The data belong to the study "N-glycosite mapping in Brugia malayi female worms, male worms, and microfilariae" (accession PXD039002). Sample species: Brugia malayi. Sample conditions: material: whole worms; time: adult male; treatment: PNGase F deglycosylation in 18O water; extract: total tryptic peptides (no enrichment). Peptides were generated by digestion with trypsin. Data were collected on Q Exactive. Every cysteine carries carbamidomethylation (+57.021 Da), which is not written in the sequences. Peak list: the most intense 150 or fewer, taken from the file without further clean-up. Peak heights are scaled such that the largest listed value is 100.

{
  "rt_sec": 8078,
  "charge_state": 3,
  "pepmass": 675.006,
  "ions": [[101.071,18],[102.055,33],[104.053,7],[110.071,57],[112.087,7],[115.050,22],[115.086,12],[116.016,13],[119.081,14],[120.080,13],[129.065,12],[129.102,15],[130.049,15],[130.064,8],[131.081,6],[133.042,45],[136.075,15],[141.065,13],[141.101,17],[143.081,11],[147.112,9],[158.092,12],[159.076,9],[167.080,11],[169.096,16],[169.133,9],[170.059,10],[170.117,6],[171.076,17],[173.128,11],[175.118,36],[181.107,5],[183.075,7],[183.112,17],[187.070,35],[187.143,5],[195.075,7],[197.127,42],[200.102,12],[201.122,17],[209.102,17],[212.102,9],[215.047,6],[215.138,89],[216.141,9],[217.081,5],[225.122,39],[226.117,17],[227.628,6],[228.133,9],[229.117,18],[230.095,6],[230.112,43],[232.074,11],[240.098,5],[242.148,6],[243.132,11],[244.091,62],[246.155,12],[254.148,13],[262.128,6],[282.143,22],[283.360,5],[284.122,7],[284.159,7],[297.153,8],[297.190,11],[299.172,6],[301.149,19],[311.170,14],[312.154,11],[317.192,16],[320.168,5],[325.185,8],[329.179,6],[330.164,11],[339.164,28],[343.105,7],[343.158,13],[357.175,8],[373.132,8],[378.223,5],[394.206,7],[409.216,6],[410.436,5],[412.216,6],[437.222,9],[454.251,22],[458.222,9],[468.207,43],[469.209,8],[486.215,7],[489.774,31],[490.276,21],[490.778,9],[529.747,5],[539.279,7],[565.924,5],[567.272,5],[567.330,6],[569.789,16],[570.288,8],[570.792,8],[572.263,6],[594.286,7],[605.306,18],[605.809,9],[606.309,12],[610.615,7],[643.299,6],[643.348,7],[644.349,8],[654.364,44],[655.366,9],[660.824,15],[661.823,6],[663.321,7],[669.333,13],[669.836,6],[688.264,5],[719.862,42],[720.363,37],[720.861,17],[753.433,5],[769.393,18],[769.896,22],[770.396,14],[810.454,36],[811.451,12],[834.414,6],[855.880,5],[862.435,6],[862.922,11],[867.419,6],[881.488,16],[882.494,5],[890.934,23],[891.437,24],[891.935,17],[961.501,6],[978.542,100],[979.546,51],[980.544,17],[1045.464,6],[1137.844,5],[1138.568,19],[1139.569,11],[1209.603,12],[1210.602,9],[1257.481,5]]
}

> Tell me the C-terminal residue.
It is arginine (R).

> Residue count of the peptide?
The peptide has 20 residues.

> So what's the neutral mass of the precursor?
2021.996 Da, which is the difference m/z − 1.00728 multiplied by 3.

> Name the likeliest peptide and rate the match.
ELGGEVTQACPAGVSIHAAR
Reliability: 99%

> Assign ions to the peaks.
978.542 y10; 215.138 a2; 244.091 int. GGE; 110.071 imm. H; 979.546 y10 isotope; 133.042 imm. C(cam); 654.364 y6; 230.112 int. TQ; 468.207 b5-H2O; 719.862 y14^2; 225.122 b2-H2O; 720.363 y14^2 isotope; 175.118 y1; 810.454 y8; 187.070 int. GE; 102.055 a1; 489.774 y10^2; 339.164 b4-H2O; 891.437 y18^2 isotope; 890.934 y18^2; 282.143 b3-H2O; 115.050 int. GG; 769.896 y15^2 isotope; 454.251 y4; 490.276 y10^2 isotope; 1138.568 y11; 301.149 int. TQA; 605.306 y12^2; 101.071 imm. Q; 229.117 int. EV; 769.393 y15^2; 980.544 y10 2nd isotope; 226.117 int. PAG; 141.101 int. PA-CO; 201.122 int. VT; 720.861 y14^2 2nd isotope; 183.112 int. VT-H2O; 209.102 int. HA; 891.935 y18^2 2nd isotope; 881.488 y9; 317.192 y3; 169.096 int. PA; 569.789 y11^2; 660.824 y13-NH3^2; 770.396 y15^2 2nd isotope; 343.158 int. GGEV; 669.333 y13^2; 129.065 int. AG; 115.086 int. AA-CO; 200.102 int. QA; 811.451 y8 isotope; 158.092 y1-NH3; 246.155 y2; 1209.603 y12; 606.309 y12^2 2nd isotope; 243.132 b2; 330.164 int. EVT; 173.128 int. VT-CO; 232.074 int. AC; 143.081 int. AA; 1139.569 y11 isotope; 312.154 int. EVT-H2O; 216.141 a2 isotope; 655.366 y6 isotope; 159.076 int. GE-CO; 437.222 y4-NH3; 212.102 int. TQ-H2O; 490.778 y10^2 2nd isotope; 228.133 int. LGG; 1210.602 y12 isotope; 458.222 a5; 605.809 y12^2 isotope; 469.209 b5-H2O isotope; 325.185 int. PAGV; 357.175 b4; 570.288 y11^2 isotope; 570.792 y11^2 2nd isotope; 112.087 imm. R-NH3; 486.215 b5; 669.836 y13^2 isotope; 412.216 int. PAGVS; 227.628 y4^2; 1045.464 b10; 329.179 a4; 567.330 y5; 867.419 b9-H2O; 862.435 y17^2; 409.216 int. SIHA; 753.433 y7; 882.494 y9 isotope; 181.107 int. HA-CO; 567.272 b6-H2O